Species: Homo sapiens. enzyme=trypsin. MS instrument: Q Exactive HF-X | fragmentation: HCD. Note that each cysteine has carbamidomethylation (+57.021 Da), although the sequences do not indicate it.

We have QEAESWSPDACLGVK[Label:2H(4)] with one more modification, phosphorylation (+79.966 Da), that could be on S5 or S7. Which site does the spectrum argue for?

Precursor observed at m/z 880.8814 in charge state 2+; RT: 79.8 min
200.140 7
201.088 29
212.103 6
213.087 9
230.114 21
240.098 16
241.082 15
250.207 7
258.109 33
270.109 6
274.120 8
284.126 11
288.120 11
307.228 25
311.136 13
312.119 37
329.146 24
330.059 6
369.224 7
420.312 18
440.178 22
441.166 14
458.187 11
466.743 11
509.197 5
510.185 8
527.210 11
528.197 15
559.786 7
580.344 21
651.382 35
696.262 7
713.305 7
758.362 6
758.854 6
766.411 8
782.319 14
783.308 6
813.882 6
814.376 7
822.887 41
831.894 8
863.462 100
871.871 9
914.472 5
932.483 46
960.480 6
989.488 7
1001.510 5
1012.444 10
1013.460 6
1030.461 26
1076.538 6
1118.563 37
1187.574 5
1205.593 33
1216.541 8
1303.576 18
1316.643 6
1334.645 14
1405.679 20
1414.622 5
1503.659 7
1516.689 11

S7 fits y9 at 1030.461 and y10 at 1216.541; the alternative, S5, fails to. Site: S7. Peptide: QEAESWS[Phospho]PDACLGVK[Label:2H(4)].

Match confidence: 99%
Peaks accounted for:
  250.207 y2
  307.228 y3
  420.312 y4
  580.344 y5
  651.382 y6
  766.411 y7
  863.462 y8
  1030.461 y9
  1216.541 y10
  1303.576 y11
  1503.659 y13
  258.109 b2
  329.146 b3
  458.187 b4
  932.483 y9-98
  1012.444 y9-18
  466.743 y9-98^2+
  1118.563 y10-98
  559.786 y10-98^2+
  1205.593 y11-98
  1334.645 y12-98
  1405.679 y13-98
  240.098 b2-18
  241.082 b2-17
  311.136 b3-18
  312.119 b3-17
  440.178 b4-18
  441.166 b4-17
  527.210 b5-18
  528.197 b5-17
  230.114 a2
  831.894 precursor-98^2+
  871.871 precursor-18^2+
  201.088 internal EA
  213.087 internal PD
  270.109 internal AES-18
  274.120 internal SW
  284.126 internal PDA
  288.120 internal AES